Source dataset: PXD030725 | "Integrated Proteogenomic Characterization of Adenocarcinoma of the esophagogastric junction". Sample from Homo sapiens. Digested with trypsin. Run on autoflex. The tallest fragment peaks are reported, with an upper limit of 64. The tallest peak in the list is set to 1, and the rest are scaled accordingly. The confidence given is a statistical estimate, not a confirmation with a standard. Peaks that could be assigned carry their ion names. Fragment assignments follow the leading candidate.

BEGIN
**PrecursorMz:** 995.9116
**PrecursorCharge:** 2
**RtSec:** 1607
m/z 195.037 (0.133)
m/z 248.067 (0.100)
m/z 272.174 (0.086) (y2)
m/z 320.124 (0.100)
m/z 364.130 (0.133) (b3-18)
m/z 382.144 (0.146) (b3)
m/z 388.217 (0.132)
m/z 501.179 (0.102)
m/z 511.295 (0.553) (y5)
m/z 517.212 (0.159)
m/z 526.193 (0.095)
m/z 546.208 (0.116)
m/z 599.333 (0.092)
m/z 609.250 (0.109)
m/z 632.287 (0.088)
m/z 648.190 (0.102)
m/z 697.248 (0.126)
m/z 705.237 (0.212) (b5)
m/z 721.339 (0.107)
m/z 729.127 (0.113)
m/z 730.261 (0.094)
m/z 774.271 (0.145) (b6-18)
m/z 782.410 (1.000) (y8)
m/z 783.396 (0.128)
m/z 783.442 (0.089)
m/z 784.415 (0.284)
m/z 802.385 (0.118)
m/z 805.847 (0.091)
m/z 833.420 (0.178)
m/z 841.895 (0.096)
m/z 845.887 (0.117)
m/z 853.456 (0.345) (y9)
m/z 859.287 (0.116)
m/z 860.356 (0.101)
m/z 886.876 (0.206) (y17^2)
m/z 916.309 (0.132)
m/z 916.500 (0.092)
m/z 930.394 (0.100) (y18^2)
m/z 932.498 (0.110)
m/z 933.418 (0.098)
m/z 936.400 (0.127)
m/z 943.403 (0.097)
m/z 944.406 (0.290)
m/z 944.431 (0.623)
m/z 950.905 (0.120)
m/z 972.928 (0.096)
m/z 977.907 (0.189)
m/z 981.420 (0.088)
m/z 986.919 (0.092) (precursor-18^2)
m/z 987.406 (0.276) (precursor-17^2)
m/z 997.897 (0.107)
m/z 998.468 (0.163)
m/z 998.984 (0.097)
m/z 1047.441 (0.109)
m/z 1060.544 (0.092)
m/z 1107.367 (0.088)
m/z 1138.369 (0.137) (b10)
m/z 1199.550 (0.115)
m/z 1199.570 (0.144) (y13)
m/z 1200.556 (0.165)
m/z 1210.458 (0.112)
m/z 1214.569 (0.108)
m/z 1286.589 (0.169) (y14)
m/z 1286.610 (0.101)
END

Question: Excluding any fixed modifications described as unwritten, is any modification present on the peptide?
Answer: Yes, report carbamidomethylation on C5.

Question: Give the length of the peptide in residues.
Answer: 19 residues long.

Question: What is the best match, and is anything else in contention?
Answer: MSYYC(cam)SGSSDAPSSPAAPR, secure